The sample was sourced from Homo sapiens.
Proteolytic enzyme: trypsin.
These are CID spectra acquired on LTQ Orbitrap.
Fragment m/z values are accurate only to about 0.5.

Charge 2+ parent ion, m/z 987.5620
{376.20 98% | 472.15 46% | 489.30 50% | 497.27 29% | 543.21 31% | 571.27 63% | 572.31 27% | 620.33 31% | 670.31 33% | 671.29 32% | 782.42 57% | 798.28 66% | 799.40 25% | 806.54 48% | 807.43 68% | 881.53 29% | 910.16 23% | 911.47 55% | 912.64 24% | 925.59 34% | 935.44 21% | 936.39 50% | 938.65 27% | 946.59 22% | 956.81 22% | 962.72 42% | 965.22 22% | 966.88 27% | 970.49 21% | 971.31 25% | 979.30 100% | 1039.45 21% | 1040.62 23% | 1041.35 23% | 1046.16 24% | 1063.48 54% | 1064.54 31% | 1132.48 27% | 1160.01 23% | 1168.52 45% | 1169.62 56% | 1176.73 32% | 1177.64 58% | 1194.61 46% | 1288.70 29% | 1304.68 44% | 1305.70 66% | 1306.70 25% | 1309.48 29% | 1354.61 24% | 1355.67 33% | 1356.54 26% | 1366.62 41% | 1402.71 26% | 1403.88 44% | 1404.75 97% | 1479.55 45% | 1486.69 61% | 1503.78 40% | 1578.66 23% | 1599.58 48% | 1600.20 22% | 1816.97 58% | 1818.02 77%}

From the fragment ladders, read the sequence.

At charge 2+, a precursor m/z of 987.5620 gives a neutral mass of 1973.109 Da.

From a start of water plus a proton (19.018), the y ions read from the C-terminal end:
y1 376.20: +357.18 = K(+229.16)
y2 489.30: +113.10 = L/I
y3 620.33: +131.03 = M
y4 806.54: +186.21 = W
y5 935.44: +128.90 = E
y6 1063.48: +128.04 = Q
y7 1176.73: +113.25 = L/I
y8 1304.68: +127.95 = Q
y9 1403.88: +99.20 = V
Step from the last y ion to MH+: 570.24 = a gap that this step does not resolve

b ladder as read from the N-terminus, with a proton (1.007) as the base:
b2 472.15: +471.14 = a gap (could be E + L/I, or N + Q, after taking off the terminal +229.16, in either order)
b3 571.27: +99.12 = V
b4 670.31: +99.04 = V
b5 798.28: +127.97 = Q
b6 911.47: +113.19 = L/I
b7 1039.45: +127.98 = Q
b8 1168.52: +129.07 = E
b9 1354.61: +186.09 = W
The last b ion falls 601.50 short of MH+ minus water, which corresponds to a gap that this step does not resolve

Sequence with mass gaps: [471.14]VVQLQEWMLK[TMT6plex]. Read L as L or I.

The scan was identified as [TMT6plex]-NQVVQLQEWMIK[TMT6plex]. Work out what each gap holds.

471.14 Da is [TMT6plex]-NQ, whose residues add up to 471.264.
Whole peptide: calculated 1973.117 Da, measured 1973.109.

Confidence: confident
Matched peaks:
376.20 → y1
472.15 → b2
489.30 → y2
543.21 → a3
571.27 → b3
572.31 → b3 13C
620.33 → y3
670.31 → b4
798.28 → b5
799.40 → b5 13C
806.54 → y4
911.47 → b6
912.64 → b6 13C
935.44 → y5
1039.45 → b7
1063.48 → y6
1064.54 → y6 13C
1168.52 → b8
1176.73 → y7
1304.68 → y8
1354.61 → b9
1403.88 → y9